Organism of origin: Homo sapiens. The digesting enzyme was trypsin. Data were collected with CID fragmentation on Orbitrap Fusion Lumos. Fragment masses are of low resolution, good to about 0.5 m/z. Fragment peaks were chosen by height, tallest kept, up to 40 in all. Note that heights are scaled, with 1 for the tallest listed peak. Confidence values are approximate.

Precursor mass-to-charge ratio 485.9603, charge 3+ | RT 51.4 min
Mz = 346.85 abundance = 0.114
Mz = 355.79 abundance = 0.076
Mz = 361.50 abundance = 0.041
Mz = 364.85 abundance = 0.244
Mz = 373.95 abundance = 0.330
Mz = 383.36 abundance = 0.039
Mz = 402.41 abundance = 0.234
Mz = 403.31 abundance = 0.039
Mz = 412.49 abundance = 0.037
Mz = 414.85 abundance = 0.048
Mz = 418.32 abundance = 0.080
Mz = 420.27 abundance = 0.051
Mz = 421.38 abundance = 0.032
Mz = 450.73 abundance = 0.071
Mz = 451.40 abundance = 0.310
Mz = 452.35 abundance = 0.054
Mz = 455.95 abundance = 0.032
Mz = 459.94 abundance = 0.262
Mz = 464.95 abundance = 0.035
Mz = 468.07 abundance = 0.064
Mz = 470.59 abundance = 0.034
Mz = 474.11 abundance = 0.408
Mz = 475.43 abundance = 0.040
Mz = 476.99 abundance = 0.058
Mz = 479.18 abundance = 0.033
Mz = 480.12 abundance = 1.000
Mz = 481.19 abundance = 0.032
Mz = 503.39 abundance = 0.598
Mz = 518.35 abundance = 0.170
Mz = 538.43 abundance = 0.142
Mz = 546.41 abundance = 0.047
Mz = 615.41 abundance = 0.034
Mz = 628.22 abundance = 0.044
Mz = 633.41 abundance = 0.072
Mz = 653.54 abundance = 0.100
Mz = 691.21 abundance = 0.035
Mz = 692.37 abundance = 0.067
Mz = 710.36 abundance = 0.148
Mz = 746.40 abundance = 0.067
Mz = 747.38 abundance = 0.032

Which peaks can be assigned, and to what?
y4-H2O++	346.85
y4++	355.79
b4-H2O++	364.85
b4++	373.95
b5++	402.41
b1	418.32
y1	451.40
y1 isotope	452.35
y6++	455.95
b6++	459.94
precursor-H2O+++	480.12
b7++	503.39
a2	518.35
y2	538.43
b2	546.41
b3-H2O	615.41
b3	633.41
y3	653.54
y4	710.36

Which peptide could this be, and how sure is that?
#1 (+304.21)-IQSLGDSK(+304.21) (confidence 99%)

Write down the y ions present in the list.
y1, y2, y3, y4 and y6.